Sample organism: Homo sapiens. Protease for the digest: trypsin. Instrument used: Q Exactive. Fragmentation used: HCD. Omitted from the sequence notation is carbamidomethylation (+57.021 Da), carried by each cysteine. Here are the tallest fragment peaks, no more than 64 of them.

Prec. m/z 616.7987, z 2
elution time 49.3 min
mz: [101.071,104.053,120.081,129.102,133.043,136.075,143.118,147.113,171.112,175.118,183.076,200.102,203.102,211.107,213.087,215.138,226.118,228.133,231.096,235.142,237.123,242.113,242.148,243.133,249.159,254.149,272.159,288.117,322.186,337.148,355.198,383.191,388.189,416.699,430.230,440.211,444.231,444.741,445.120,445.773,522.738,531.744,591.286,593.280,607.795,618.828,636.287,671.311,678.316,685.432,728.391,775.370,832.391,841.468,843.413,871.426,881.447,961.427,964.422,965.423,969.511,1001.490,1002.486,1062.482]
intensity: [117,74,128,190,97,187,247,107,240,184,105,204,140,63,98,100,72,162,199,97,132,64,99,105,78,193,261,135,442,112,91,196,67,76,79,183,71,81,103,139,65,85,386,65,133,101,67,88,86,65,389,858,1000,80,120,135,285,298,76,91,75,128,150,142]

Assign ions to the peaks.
[(175.118, "y(1) +R"), (322.186, "y(2) +F"), (591.286, "y(5) +PGD"), (678.316, "y(6) +S"), (775.370, "y(7) +P"), (388.189, "y(7) 2+"), (832.391, "y(8) +G"), (416.699, "y(8) 2+"), (961.427, "y(9) +E"), (1062.482, "y(10) +T"), (531.744, "y(10) 2+"), (171.112, "b(2) +GL"), (272.159, "b(3) +T"), (522.738, "y(10)-H2O 2+"), (254.149, "b(3)-H2O"), (383.191, "b(4)-H2O"), (440.211, "b(5)-H2O"), (143.118, "a(2)"), (607.795, "parent-H2O 2+"), (203.102, "int TE-CO"), (213.087, "int TE-H2O"), (215.138, "int LT"), (231.096, "int TE"), (242.113, "int GPS"), (288.117, "int TEG"), (120.081, "F immonium")]

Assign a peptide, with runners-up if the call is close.
GLTEGPSPGDFR (firm)

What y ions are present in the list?
y1, y2, y5, y6, y7, y8, y9 and y10.

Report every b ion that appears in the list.
b2 and b3.